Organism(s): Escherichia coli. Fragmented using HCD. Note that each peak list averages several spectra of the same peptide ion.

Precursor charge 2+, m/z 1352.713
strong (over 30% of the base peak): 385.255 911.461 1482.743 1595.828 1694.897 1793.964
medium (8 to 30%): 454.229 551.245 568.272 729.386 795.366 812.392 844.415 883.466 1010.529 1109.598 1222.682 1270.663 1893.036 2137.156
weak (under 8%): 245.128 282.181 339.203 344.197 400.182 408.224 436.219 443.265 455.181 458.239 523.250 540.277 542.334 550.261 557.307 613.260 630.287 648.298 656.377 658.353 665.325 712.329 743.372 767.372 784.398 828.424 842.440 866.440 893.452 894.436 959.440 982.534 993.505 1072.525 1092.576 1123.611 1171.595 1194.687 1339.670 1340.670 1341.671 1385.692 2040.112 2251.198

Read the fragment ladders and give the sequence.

In neutral form, the 2+ precursor at m/z 1352.713 has a mass of 2703.411 Da.

y ions read from the C-terminal end; the starting point is water plus a proton (19.018):
y ion 385.255: +366.237 = a gap, left open
y ion 658.353: +273.098 = a gap (could be S + W, in either order)
y ion 729.386: +71.033 = A
y ion 844.415: +115.029 = D
y ion 959.440: +115.025 = D
y ion 1072.525: +113.085 = L/I
y ion 1171.595: +99.070 = V
y ion 1270.663: +99.068 = V
y ion 1385.692: +115.029 = D
y ion 1482.743: +97.051 = P
y ion 1595.828: +113.085 = L/I
y ion 1694.897: +99.069 = V
y ion 1793.964: +99.067 = V
y ion 1893.036: +99.072 = V
y ion 2040.112: +147.076 = F
y ion 2137.156: +97.044 = P
y ion 2251.198: +114.042 = N
The whole peptide (MH+) lies 453.22 above the last y ion, matching a gap, left open

b ladder as read from the N-terminus, with a proton (1.007) as the base:
b ion 282.181: +281.174 = a gap, left open
b ion 339.203: +57.022 = G
b ion 454.229: +115.026 = D
b ion 568.272: +114.043 = N
b ion 665.325: +97.053 = P
b ion 812.392: +147.067 = F
b ion 911.461: +99.069 = V
b ion 1010.529: +99.068 = V
b ion 1109.598: +99.069 = V
b ion 1222.682: +113.084 = L/I

These steps get as far as [281.174 Da]GDNPFVVVLPDVVLDDA[273.098 Da][366.237 Da], leaving the gaps open. Each L may be isoleucine.

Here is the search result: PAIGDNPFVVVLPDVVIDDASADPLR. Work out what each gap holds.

The gap of 281.174 is PAI, calculated 281.174.
The gap of 273.098 is SAD, calculated 273.096.
The gap of 366.237 is PLR, calculated 366.238.
The peptide's calculated mass is 2703.412 Da.

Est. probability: 99%
Fragment ions: internal PF 245.128, b3 282.181, b4 339.203, internal PFV 344.197, y3 385.255, internal IGDN 400.182, b5-H2O 436.219, internal PFVV 443.265, b5 454.229, internal NPFV 458.239, a6 540.277, internal PFVVV 542.334, b6-H2O 550.261, b6-NH3 551.245, b6 568.272, b7-NH3 648.298, y6 658.353, b7 665.325, y7 729.386, a8 784.398, b8-NH3 795.366, b8 812.392, y8 844.415, a9 883.466, b9-H2O 893.452, b9-NH3 894.436, b9 911.461, y9 959.440, a10 982.534, b10-NH3 993.505, b10 1010.529, y10 1072.525, b11-NH3 1092.576, b11 1109.598, y11 1171.595, a12 1194.687, b12 1222.682, y12 1270.663, y13 1385.692, y14 1482.743, y15 1595.828, y16 1694.897, y17 1793.964, y18 1893.036, y19 2040.112, y20 2137.156, y21 2251.198